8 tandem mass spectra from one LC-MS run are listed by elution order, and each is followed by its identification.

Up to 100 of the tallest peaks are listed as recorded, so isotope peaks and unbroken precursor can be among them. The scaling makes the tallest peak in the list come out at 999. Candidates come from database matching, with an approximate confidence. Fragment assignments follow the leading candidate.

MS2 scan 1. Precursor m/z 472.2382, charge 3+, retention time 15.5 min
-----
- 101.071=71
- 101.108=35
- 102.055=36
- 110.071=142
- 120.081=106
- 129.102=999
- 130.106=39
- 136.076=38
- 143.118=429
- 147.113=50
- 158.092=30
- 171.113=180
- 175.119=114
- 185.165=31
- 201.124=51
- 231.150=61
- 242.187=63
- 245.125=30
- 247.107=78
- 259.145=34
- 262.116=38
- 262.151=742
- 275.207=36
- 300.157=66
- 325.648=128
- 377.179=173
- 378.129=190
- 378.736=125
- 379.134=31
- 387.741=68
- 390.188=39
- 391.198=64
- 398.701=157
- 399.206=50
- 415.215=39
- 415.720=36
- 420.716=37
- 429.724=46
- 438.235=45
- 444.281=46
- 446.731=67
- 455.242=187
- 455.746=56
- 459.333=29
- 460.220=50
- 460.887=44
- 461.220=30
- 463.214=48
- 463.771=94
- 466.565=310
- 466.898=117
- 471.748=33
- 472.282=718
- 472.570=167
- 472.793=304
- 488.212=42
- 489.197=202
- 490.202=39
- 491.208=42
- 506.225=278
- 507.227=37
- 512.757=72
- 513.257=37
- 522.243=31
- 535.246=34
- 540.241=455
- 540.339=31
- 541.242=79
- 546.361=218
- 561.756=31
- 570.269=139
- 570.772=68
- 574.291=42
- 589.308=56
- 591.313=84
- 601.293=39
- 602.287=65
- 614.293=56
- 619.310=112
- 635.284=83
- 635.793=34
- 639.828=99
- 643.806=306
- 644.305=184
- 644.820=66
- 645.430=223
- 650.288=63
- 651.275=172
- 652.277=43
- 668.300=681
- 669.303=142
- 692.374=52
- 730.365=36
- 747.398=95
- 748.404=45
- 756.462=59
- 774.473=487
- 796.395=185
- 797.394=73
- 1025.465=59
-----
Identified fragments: [(175.119, "y1 +R"), (262.151, "y2 +S"), (377.179, "y3 +D"), (540.241, "y4 +Y"), (668.300, "y5 +Q"), (796.395, "y6 +K"), (398.701, "y6^2"), (455.242, "y7^2 +I"), (512.757, "y8^2 +D"), (570.269, "y9^2 +D"), (643.806, "y10^2 +F"), (391.198, "b3 +KFD"), (506.225, "b4 +D"), (619.310, "b5 +I"), (747.398, "b6 +K"), (438.235, "b7^2 +Q"), (158.092, "y1-NH3"), (245.125, "y2-NH3"), (650.288, "y5-H2O"), (651.275, "y5-NH3"), (325.648, "y5-H2O^2"), (390.188, "y6-NH3^2"), (446.731, "y7-NH3^2"), (561.756, "y9-NH3^2"), (259.145, "b2-NH3"), (488.212, "b4-H2O"), (489.197, "b4-NH3"), (601.293, "b5-H2O"), (602.287, "b5-NH3"), (429.724, "b7-NH3^2"), (101.108, "a1"), (591.313, "a5"), (466.565, "p-NH3^3"), (242.187, "int. IK"), (378.129, "int. FDD"), (101.071, "imm. Q"), (120.081, "imm. F"), (136.076, "imm. Y"), (379.134, "int. FDD isotope"), (399.206, "y6^2 isotope"), (455.746, "y7^2 isotope"), (466.898, "p-NH3^3 isotope"), (490.202, "b4-NH3 isotope"), (507.227, "b4 isotope"), (513.257, "y8^2 isotope"), (541.242, "y4 isotope"), (570.772, "y9^2 isotope"), (644.305, "y10^2 isotope"), (652.277, "y5-NH3 isotope"), (669.303, "y5 isotope"), (748.404, "b6 isotope"), (797.394, "y6 isotope")]
Peptide call: KFDDIKQYDSR
P(correct): 99%

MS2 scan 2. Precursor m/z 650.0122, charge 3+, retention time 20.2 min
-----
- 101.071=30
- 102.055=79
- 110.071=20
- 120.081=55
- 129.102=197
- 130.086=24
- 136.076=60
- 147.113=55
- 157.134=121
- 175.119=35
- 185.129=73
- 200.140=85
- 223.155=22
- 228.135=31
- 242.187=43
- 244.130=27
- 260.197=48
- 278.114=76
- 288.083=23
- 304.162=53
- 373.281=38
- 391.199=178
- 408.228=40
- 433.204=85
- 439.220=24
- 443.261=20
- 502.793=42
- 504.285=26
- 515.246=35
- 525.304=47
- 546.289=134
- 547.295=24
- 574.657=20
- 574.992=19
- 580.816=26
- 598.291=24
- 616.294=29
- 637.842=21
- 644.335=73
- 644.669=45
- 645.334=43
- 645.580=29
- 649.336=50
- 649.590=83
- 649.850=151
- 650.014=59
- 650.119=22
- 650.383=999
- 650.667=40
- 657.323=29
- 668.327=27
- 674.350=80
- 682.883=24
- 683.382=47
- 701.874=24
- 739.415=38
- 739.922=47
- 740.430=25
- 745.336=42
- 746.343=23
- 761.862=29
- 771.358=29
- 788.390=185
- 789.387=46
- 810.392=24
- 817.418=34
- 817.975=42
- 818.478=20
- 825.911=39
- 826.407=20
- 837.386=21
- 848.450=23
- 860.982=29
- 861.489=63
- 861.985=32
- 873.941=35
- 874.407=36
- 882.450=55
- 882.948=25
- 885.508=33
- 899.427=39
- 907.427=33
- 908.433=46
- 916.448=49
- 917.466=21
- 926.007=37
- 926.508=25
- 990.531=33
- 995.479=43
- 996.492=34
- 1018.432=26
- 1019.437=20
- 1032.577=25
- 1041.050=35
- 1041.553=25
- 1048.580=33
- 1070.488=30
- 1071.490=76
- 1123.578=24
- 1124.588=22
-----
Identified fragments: [(175.119, "y1 +R"), (304.162, "y2 +E"), (433.204, "y3 +E"), (546.289, "y4 +I"), (674.350, "y5 +Q"), (788.390, "y6 +N"), (916.448, "y7 +Q"), (761.862, "y12^2"), (825.911, "y13^2 +K"), (882.450, "y14^2 +L"), (185.129, "b2 +AL"), (885.508, "b8"), (443.261, "b8^2"), (1032.577, "b9 +F"), (580.816, "b10^2 +Q"), (637.842, "b11^2 +N"), (701.874, "b12^2 +Q"), (657.323, "y5-NH3"), (771.358, "y6-NH3"), (899.427, "y7-NH3"), (873.941, "y14-NH3^2"), (157.134, "a2"), (644.335, "p-NH3^3"), (650.014, "p^3"), (101.071, "imm. Q"), (102.055, "imm. E"), (120.081, "imm. F"), (547.295, "y4 isotope"), (644.669, "p-NH3^3 isotope"), (789.387, "y6 isotope"), (826.407, "y13^2 isotope"), (882.948, "y14^2 isotope")]
Peptide call: ALLKKSEDFQNQIEER
P(correct): 99%

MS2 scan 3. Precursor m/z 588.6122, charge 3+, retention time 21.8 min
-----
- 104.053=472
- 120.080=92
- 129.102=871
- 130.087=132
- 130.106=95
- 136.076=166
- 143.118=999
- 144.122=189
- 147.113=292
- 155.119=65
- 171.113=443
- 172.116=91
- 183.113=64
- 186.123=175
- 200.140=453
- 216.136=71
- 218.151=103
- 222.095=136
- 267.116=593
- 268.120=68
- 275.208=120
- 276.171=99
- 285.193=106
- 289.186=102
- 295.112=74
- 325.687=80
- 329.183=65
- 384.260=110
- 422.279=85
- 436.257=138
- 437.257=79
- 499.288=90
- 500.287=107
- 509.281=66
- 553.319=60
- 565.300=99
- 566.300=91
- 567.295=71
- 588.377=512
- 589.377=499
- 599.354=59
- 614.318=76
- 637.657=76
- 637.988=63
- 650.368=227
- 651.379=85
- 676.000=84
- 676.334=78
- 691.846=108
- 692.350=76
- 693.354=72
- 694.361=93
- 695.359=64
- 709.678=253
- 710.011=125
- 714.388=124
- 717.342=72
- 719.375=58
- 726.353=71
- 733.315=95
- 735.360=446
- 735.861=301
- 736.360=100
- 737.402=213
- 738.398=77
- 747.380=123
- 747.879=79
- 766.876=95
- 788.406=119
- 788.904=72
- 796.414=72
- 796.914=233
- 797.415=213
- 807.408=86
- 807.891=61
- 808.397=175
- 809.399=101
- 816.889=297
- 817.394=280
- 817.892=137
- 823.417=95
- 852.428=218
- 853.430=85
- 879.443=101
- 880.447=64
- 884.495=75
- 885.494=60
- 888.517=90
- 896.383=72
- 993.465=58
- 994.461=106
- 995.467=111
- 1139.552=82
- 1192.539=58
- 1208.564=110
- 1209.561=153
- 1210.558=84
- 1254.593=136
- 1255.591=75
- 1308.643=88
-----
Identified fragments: [(147.113, "y1 +K"), (275.208, "y2 +K"), (422.279, "y3 +F"), (553.319, "y4 +M"), (650.368, "y5 +P"), (325.687, "y5^2"), (737.402, "y6 +S"), (852.428, "y7 +D"), (1139.552, "y9 +C[+71.0371]L"), (1254.593, "y10 +D"), (691.846, "y11^2 +K"), (735.360, "y12^2 +S"), (816.889, "y13^2 +Y"), (295.112, "b2 +MY"), (129.102, "y1-H2O"), (130.087, "y1-NH3"), (726.353, "y12-H2O^2"), (807.891, "y13-H2O^2"), (267.116, "a2"), (104.053, "imm. M"), (120.080, "imm. F"), (136.076, "imm. Y"), (130.106, "y1-H2O isotope"), (268.120, "a2 isotope"), (692.350, "y11^2 isotope"), (735.861, "y12^2 isotope"), (736.360, "y12^2 2nd isotope"), (817.394, "y13^2 isotope"), (817.892, "y13^2 2nd isotope"), (853.430, "y7 isotope"), (1255.591, "y10 isotope")]
Peptide call: MYSKDC[+71.0371]LDSPMFKK
P(correct): 90%
Probably co-isolated: AVVGKVDVDANQEFAAK, 3+, precursor 587.65. Ions: b2 171.113, y2 218.151, y3 289.186, y4 436.257, y5 565.300, y6 693.354, y9 993.465

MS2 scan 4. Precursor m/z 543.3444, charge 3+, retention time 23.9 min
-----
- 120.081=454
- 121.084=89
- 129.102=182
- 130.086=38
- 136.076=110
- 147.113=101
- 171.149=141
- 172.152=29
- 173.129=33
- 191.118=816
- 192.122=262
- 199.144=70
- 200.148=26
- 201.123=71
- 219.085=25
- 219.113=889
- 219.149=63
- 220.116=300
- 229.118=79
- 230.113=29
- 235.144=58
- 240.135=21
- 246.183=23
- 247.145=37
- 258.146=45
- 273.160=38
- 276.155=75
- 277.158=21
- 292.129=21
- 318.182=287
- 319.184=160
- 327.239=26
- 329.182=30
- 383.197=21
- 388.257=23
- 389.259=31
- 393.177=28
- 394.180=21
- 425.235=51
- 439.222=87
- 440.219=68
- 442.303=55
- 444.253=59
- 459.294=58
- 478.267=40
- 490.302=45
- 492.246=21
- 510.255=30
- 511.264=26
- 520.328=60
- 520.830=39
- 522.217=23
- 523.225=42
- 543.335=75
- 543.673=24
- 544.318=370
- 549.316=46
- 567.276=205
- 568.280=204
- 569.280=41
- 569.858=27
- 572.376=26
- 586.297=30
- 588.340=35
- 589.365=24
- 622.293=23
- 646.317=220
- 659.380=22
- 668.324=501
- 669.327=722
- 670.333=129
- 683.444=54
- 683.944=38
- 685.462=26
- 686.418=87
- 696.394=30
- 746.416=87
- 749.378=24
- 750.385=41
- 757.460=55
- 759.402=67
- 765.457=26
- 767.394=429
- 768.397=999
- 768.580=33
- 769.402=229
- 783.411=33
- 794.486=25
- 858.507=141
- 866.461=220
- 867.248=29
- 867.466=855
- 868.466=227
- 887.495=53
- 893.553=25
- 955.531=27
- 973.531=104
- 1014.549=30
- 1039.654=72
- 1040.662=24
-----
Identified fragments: [(147.113, "y1 +K"), (246.183, "y2 +V"), (173.129, "y3^2 +V"), (685.462, "y6 +NLL"), (1039.654, "y9 +PEK"), (520.328, "y9^2"), (569.858, "y10^2 +V"), (683.444, "y12^2 +KV"), (490.302, "b4"), (589.365, "b5 +V"), (686.418, "b6 +P"), (129.102, "y1-H2O"), (130.086, "y1-NH3"), (327.239, "y3-H2O"), (235.144, "a2"), (136.076, "imm. Y"), (520.830, "y9^2 isotope"), (683.944, "y12^2 isotope"), (1040.662, "y9 isotope")]
Peptide call: VYKVVPEKNLLVVK
P(correct): 90%
Probably co-isolated: AFVVTGAYEK, 2+, precursor 542.79. Ions: b2 219.113, y2 276.155, b3 318.182, y4 510.255, y5 567.276, y6 668.324, y7 767.394, y8 866.461

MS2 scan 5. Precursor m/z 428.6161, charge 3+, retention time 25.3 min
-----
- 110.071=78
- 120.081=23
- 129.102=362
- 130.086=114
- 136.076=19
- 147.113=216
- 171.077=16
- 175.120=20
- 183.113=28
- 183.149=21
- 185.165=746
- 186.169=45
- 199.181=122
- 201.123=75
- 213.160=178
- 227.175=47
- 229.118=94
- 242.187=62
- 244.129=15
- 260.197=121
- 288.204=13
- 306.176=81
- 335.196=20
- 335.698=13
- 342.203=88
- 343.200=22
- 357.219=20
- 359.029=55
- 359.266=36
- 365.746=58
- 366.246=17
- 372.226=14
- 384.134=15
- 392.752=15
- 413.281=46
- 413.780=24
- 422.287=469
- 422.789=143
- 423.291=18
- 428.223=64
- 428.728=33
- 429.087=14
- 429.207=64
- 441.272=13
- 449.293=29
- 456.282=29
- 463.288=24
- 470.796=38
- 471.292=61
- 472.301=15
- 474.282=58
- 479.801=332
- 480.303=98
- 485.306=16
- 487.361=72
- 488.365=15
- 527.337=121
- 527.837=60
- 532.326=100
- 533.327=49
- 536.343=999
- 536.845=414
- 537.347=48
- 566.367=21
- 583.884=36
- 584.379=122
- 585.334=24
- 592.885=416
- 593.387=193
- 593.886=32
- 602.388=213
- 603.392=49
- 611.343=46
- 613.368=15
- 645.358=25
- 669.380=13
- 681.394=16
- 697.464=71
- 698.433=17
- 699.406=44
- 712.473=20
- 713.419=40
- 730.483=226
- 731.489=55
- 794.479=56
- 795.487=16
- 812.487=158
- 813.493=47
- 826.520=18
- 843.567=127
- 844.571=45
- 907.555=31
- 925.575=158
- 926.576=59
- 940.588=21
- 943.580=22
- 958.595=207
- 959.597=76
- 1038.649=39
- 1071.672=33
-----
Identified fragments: [(147.113, "y1 +K"), (260.197, "y2 +L"), (359.266, "y3 +V"), (487.361, "y4 +K"), (602.388, "y5 +D"), (730.483, "y6 +K"), (365.746, "y6^2"), (843.567, "y7 +L"), (422.287, "y7^2"), (958.595, "y8 +D"), (479.801, "y8^2"), (1071.672, "y9 +L"), (536.343, "y9^2"), (592.885, "y10^2 +I"), (213.160, "b2 +VI"), (441.272, "b4 +LD"), (925.575, "b8"), (463.288, "b8^2"), (129.102, "y1-H2O"), (130.086, "y1-NH3"), (242.187, "y2-H2O"), (584.379, "y5-H2O"), (712.473, "y6-H2O"), (413.281, "y7-H2O^2"), (940.588, "y8-H2O"), (470.796, "y8-H2O^2"), (471.292, "y8-NH3^2"), (527.337, "y9-H2O^2"), (583.884, "y10-H2O^2"), (907.555, "b8-H2O"), (185.165, "a2"), (199.181, "int. IL-CO"), (201.123, "int. LD-CO"), (227.175, "int. IL"), (229.118, "int. LD"), (244.129, "int. KD"), (342.203, "int. ILD"), (343.200, "int. DKV"), (372.226, "int. KDK"), (456.282, "int. DKVL"), (485.306, "int. LKDK"), (186.169, "a2 isotope"), (366.246, "y6^2 isotope"), (413.780, "y7-H2O^2 isotope"), (422.789, "y7^2 isotope"), (423.291, "y7^2 2nd isotope"), (480.303, "y8^2 isotope"), (488.365, "y4 isotope"), (527.837, "y9-H2O^2 isotope"), (536.845, "y9^2 isotope"), (537.347, "y9^2 2nd isotope"), (593.387, "y10^2 isotope"), (593.886, "y10^2 2nd isotope"), (603.392, "y5 isotope"), (731.489, "y6 isotope"), (844.571, "y7 isotope"), (926.576, "b8 isotope"), (959.597, "y8 isotope")]
Peptide call: VILDLKDKVLK
P(correct): 99%

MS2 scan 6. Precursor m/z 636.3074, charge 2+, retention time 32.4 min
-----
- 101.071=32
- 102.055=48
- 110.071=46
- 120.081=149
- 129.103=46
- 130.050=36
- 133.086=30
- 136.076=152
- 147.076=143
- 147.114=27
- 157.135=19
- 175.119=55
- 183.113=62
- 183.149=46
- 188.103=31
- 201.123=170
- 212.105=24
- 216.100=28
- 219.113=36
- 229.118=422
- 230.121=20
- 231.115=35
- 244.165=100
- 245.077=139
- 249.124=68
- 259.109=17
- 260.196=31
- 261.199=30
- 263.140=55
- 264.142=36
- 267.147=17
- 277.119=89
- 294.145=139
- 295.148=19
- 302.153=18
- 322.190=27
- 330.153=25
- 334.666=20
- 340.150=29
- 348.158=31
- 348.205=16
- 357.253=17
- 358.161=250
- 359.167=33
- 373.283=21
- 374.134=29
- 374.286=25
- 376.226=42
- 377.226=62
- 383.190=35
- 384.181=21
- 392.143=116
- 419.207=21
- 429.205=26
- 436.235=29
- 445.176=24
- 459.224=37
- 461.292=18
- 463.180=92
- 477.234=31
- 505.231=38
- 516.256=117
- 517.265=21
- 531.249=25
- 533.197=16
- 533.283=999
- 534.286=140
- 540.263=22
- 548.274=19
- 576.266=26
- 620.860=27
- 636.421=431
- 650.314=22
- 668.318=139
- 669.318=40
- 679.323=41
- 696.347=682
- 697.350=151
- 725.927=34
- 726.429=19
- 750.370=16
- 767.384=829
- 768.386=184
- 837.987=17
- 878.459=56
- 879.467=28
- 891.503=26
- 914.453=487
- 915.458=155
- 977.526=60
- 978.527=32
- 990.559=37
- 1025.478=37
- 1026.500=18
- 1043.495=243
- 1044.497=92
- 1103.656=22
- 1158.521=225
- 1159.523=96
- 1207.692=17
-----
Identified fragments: [(175.119, "y1 +R"), (322.190, "y2 +F"), (436.235, "y3 +N"), (533.283, "y4 +P"), (696.347, "y5 +Y"), (767.384, "y6 +A"), (914.453, "y7 +F"), (1043.495, "y8 +E"), (1158.521, "y9 +D"), (229.118, "b2 +LD"), (358.161, "b3 +E"), (505.231, "b4 +F"), (576.266, "b5 +A"), (419.207, "y3-NH3"), (516.256, "y4-NH3"), (679.323, "y5-NH3"), (1025.478, "y8-H2O"), (340.150, "b3-H2O"), (201.123, "a2"), (477.234, "a4"), (548.274, "a5"), (212.105, "int. PN"), (219.113, "int. FA"), (245.077, "int. DE"), (249.124, "int. EF-CO"), (259.109, "int. EF-H2O"), (277.119, "int. EF"), (348.158, "int. EFA"), (374.134, "int. DEF-H2O"), (392.143, "int. DEF"), (463.180, "int. DEFA"), (102.055, "imm. E"), (120.081, "imm. F"), (136.076, "imm. Y"), (230.121, "b2 isotope"), (359.167, "b3 isotope"), (534.286, "y4 isotope"), (697.350, "y5 isotope"), (768.386, "y6 isotope"), (915.458, "y7 isotope"), (1044.497, "y8 isotope"), (1159.523, "y9 isotope")]
Peptide call: LDEFAYPNFR
P(correct): 99%

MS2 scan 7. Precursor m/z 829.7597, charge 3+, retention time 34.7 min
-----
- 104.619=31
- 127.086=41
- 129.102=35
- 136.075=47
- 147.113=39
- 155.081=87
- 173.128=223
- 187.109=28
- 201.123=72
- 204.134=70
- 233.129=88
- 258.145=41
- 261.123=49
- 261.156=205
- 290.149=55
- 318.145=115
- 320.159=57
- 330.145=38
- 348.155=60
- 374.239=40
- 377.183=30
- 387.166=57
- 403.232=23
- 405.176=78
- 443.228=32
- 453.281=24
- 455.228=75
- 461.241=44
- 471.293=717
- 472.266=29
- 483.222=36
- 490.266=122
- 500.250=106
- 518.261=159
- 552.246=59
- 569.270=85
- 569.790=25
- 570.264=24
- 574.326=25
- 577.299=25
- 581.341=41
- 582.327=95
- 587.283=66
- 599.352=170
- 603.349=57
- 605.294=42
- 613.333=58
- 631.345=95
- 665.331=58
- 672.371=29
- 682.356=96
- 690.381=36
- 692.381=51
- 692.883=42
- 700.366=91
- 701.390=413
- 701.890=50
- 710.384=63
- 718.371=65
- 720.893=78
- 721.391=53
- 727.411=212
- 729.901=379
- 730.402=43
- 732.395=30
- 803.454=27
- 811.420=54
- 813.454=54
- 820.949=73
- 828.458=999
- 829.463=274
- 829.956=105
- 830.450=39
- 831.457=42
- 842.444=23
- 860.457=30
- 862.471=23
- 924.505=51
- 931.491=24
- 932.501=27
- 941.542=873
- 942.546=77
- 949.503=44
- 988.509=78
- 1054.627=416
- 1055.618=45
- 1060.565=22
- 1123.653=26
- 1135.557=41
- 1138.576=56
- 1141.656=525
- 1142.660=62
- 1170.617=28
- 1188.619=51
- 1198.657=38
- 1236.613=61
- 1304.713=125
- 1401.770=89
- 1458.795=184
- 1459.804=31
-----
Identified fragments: [(147.113, "y1 +K"), (862.471, "y7"), (949.503, "y8 +S"), (1135.557, "y10 +GE"), (1236.613, "y11 +T"), (1138.576, "b10"), (569.790, "b10^2"), (129.102, "y1-H2O"), (931.491, "y8-H2O"), (187.109, "a2"), (932.501, "y8-H2O isotope")]
Peptide call: DVLNKPIENDITGESWELSTVK
P(correct): 90%
Probably co-isolated: SIGPYSLITQQPLGGK, 2+, precursor 829.96. Ions: b2 201.123, y2 204.134, b3 258.145, y3 261.156, y4 374.239, y5 471.293, b5 518.261, y6 599.352, b6 605.294, y7 727.411, y8 828.458, b8 831.457, y9 941.542, y10 1054.627, b10 1060.565, y11 1141.656, y13 1401.770, y14 1458.795

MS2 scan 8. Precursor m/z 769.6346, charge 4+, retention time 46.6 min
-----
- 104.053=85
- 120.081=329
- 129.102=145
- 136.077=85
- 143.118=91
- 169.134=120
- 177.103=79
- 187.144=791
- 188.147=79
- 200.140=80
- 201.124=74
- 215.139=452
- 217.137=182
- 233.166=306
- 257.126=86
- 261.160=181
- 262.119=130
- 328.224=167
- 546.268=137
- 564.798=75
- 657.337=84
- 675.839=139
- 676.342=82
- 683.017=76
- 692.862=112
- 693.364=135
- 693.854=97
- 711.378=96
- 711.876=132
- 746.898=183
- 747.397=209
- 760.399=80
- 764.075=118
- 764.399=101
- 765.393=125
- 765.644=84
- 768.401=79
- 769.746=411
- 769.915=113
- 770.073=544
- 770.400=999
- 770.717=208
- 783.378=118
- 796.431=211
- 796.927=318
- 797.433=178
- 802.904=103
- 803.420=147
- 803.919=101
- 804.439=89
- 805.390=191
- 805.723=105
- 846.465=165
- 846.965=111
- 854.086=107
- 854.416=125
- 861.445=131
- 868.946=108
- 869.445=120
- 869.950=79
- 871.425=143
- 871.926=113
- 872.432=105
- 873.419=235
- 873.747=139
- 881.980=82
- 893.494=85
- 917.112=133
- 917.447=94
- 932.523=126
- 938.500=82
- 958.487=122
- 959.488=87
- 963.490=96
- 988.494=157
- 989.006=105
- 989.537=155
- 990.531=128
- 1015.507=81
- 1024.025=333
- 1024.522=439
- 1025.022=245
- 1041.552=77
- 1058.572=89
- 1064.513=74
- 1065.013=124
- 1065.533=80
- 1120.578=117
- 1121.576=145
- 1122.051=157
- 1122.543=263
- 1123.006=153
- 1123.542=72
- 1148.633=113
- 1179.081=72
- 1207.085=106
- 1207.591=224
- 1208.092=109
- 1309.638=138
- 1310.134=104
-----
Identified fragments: [(893.494, "y7"), (802.904, "y13^2"), (871.425, "y14^2 +H"), (963.490, "y16^2 +AI"), (1064.513, "y18^2 +SD"), (1122.051, "y19^2 +D"), (1207.085, "y21^2 +GL"), (854.086, "y22^3 +F"), (215.139, "b2 +TI"), (328.224, "b3 +L"), (129.102, "y1-H2O"), (187.144, "a2"), (262.119, "int. GFG"), (104.053, "imm. M"), (120.081, "imm. F"), (136.077, "imm. Y"), (188.147, "a2 isotope"), (854.416, "y22^3 isotope"), (871.926, "y14^2 isotope"), (872.432, "y14^2 2nd isotope"), (1065.013, "y18^2 isotope"), (1122.543, "y19^2 isotope"), (1207.591, "y21^2 isotope"), (1208.092, "y21^2 2nd isotope")]
Peptide call: TILMGFGLDSDAIHSPNEHFGIWNYLK
P(correct): 99%

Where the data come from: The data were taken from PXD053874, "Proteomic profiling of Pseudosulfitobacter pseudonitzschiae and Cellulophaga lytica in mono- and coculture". The study covers Cellulophaga lytica and Pseudosulfitobacter pseudonitzschiae. The study examines how coculture on agar affects the proteomes of the marine bacteria Pseudosulfitobacter pseudonitzschiae SW and Cellulophaga lytica PlyA2, which interact through microbial hitchhiking. Monocultures of each strain and cocultures were grown on rich marine agar, with four biological replicate plates per condition, and analysed by label-free shotgun proteomics. Cells harvested from RMAR agar plates, lysed in SDS/DTT buffer by sonication, digested using protein aggregation capture on microparticles; nano-LC (nLC1000) Orbitrap Exploris 480 data-dependent MS/MS, label-free quantification with MaxQuant. Sample conditions: material: cells from agar colonies; medium: RMAR agar (1.2% agar). Protease: trypsin. Instrument: Orbitrap Exploris 480 (fragmentation by HCD).